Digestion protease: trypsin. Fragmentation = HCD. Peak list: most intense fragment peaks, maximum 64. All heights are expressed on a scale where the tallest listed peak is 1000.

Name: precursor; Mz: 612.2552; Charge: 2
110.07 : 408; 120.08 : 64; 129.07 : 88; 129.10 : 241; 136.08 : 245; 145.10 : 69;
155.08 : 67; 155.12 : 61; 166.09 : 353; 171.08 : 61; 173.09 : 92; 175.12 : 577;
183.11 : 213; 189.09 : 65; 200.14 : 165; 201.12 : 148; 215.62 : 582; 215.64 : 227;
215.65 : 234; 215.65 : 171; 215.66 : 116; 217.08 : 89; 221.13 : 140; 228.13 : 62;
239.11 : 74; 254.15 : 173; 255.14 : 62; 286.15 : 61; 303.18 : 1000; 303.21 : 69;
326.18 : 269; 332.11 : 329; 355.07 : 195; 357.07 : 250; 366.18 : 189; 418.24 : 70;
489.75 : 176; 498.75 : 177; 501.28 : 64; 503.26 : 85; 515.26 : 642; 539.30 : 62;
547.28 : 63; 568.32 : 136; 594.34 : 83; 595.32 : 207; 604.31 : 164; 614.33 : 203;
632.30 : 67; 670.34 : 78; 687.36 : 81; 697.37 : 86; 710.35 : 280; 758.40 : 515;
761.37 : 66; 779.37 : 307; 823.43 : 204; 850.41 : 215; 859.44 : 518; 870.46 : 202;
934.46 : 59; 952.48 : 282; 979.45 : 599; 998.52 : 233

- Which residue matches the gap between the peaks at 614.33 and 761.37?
  Measured gap 147.04 versus residue mass 147.04: a match to methionine (M) with oxidation.

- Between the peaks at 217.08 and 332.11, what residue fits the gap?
  The observed gap, 115.03, agrees with the residue mass of aspartate (D), 115.03.

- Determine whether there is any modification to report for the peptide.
  Yes. Reportable: oxidation on M5.

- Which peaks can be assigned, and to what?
  175.12 y1+; 189.09 a2+; 217.08 b2+; 286.15 y2-NH3+; 303.18 y2+; 332.11 b3+; 515.26 y4+; 614.33 y5+; 697.37 y6-CH4SO+; 761.37 y6+

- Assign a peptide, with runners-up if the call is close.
  #1 TDDMM[Oxidation]VPDQR - probable
#2 TDDM[Oxidation]MVPDQR - unlikely
Too few site-determining ions to place the modification firmly.